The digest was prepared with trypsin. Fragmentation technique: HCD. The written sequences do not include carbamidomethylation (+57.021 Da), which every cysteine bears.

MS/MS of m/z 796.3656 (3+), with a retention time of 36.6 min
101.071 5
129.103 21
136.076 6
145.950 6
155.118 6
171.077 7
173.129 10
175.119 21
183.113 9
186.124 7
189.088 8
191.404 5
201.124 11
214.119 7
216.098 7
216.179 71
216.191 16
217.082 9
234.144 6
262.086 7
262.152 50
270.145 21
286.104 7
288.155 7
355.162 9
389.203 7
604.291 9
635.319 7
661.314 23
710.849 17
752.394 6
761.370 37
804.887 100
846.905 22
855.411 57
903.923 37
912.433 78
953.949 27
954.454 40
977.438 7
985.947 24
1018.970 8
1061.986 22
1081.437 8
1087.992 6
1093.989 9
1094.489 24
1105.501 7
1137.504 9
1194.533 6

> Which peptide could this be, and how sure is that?
#1 LSSEM[Oxidation]NTSTVNSAREELMESR: confident

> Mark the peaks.
internal TS-H2O at 171.077, a2 at 173.129, y1 at 175.119, b2-H2O at 183.113, internal VN-CO at 186.124, internal TS at 189.088, b2 at 201.124, internal VN at 214.119, internal NT at 216.098, internal SE at 217.082, internal M[Oxidation]N at 262.086, y2 at 262.152, b3-H2O at 270.145, b3 at 288.155, internal TSTV at 389.203, y10^2 at 604.291, y5 at 635.319, y11^2 at 661.314, y12^2 at 710.849, y13^2 at 761.370, y14^2 at 804.887, y15-NH3^2 at 846.905, y15^2 at 855.411, y16-NH3^2 at 903.923, y16^2 at 912.433, y17-CH4SO^2 at 953.949, y17-CH4SO^2 13C at 954.454, y17-NH3^2 at 977.438, y17^2 at 985.947, y19-CH4SO^2 at 1061.986, y19^2 at 1093.989, y20-CH4SO^2 at 1105.501, y20^2 at 1137.504